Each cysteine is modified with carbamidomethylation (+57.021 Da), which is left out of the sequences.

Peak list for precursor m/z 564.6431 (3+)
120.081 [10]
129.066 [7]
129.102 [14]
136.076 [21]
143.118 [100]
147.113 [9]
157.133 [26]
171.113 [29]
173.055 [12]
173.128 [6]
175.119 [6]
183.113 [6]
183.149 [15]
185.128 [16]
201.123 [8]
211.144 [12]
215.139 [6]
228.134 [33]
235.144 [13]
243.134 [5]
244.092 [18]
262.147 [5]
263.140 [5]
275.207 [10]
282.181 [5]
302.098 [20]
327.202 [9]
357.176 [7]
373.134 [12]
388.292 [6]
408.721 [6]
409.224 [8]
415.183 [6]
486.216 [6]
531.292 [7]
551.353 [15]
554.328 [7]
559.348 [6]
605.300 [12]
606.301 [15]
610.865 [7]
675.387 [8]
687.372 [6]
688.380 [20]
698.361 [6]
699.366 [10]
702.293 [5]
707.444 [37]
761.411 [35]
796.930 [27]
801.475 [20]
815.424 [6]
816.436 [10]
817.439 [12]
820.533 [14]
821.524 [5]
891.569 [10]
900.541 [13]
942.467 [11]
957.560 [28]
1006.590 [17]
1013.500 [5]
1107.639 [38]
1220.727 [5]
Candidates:
#1 VAGDEITDAIGVYLKK - 99%
Modified residues: none; Molecular formula: C76H126N18O25; Cleavages seen: 14 of 15; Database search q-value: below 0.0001
Fragment matches:
- 129.066: internal-AG
- 129.102: y1-H2O
- 136.076: immonium Y
- 143.118: a2
- 147.113: y1
- 157.133: internal-AI-CO
- 171.113: b2
- 173.055: internal-GD
- 185.128: internal-AI
- 215.139: internal-IT
- 228.134: b3
- 235.144: internal-VY-CO
- 243.134: internal-EI
- 244.092: internal-AGD
- 263.140: internal-VY
- 275.207: y2
- 302.098: internal-GDE
- 357.176: internal-DAIG
- 373.134: internal-AGDE
- 388.292: y3
- 415.183: internal-GDEI
- 551.353: y4
- 554.328: y10++
- 610.865: y11++
- 675.387: y12++
- 707.444: y6
- 761.411: y14++
- 796.930: y15++
- 820.533: y7
- 891.569: y8
- 1006.590: y9
- 1107.639: y10
- 1220.727: y11

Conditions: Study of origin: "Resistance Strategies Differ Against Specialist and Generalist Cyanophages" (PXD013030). Experimental condition: organism: Synechococcus; treatment: uninfected. Protein cleavage by trypsin. Which instrument and fragmentation? Q Exactive and HCD.